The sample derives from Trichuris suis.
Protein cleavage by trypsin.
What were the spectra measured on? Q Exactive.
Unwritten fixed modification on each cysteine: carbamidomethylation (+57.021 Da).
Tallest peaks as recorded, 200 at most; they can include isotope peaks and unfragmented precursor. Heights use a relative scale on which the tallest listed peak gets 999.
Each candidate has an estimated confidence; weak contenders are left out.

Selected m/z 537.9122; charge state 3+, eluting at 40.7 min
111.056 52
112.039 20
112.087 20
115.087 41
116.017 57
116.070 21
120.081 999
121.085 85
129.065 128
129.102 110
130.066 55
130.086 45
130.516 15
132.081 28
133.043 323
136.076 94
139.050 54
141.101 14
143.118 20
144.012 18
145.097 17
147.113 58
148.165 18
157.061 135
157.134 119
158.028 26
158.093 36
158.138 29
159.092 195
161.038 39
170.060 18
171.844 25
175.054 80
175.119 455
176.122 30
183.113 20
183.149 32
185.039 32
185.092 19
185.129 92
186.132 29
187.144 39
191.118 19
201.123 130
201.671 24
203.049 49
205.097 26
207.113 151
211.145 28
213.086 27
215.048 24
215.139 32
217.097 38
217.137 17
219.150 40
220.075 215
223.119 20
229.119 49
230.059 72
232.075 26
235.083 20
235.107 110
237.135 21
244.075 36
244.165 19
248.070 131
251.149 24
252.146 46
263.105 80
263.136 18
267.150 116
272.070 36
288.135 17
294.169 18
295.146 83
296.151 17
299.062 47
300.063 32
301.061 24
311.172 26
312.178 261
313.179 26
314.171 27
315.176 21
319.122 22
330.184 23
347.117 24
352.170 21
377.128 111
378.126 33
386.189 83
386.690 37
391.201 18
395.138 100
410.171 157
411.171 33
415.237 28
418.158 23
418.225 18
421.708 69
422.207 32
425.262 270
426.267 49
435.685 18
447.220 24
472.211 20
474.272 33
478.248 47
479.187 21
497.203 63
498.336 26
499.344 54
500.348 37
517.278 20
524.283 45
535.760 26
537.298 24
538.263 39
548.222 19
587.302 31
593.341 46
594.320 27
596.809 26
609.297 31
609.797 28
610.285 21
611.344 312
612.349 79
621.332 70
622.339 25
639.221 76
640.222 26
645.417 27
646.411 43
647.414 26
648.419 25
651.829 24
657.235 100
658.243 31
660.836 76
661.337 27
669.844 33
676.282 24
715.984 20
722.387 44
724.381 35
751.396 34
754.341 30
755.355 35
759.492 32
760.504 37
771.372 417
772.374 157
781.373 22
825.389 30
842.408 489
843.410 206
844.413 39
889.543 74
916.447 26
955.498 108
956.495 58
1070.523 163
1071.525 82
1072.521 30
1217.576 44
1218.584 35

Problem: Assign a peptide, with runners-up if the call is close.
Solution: CSFFDIACWLHR
Conf.: 99%
Next best: n/a

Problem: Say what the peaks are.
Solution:
120.081  Imm-F
842.408  y6
175.119  y1
771.372  y5
133.043  a1
611.344  y4
425.262  y3
312.178  y2
220.075  a2
843.410  y6 isotope
159.092  Imm-W
1070.523  y8
772.374  y5 isotope
410.171  int. FFD
207.113  int. SF-CO
248.070  b2
201.123  int. DI-CO
157.134  int. IA-CO
267.150  int. FF-CO
377.128  b3-H2O
235.107  int. SF
955.498  y7
395.138  b3
657.235  b5
185.129  int. IA
121.085  Imm-F isotope
295.146  int. FF
386.189  y5++
1071.525  y8 isotope
263.105  int. FD
612.349  y4 isotope
639.221  b5-H2O
230.059  b2-H2O
421.708  y6++
497.203  int. SFFD
956.495  y7 isotope
426.267  y3 isotope
229.119  int. DI
478.248  y7++
844.413  y6 2nd isotope
217.097  int. SF-H2O
386.690  y5++ isotope
158.093  y1-NH3
411.171  int. FFD isotope
422.207  y6++ isotope
658.243  b5 isotope
609.297  y9++
825.389  y6-NH3
1072.521  y8 2nd isotope
176.122  y1 isotope
754.341  y5-NH3
158.138  int. IA-CO isotope
186.132  int. IA isotope
609.797  y9++ isotope
594.320  y4-NH3
232.075  int. AC
535.760  y8++
313.179  y2 isotope
640.222  b5-H2O isotope
347.117  int. CW
251.149  int. LH
447.220  int. FDIA
418.158  int. ACW
319.122  int. CW-CO
112.087  Imm-R-NH3
294.169  y2-H2O
296.151  int. FF isotope

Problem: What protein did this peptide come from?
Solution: Peptidase A1 domain-containing protein (M514_01767, A0A085NT50), residues 113 to 124.